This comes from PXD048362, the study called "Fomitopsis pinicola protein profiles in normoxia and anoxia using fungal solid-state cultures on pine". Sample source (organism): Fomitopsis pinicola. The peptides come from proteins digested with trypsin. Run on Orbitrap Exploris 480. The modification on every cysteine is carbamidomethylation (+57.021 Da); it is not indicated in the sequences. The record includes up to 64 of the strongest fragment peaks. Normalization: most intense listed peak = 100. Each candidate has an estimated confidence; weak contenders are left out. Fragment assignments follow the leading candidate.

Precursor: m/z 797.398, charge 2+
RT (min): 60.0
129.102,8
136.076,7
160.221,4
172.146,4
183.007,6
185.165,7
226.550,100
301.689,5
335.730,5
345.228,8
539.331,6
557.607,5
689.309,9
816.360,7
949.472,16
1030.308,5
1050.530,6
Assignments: y3 +GLR 345.23; y6 +NDD 689.31; y8 +FI 949.47
Top candidate: QGGTSTIFINDDGLR (tentative, 60%)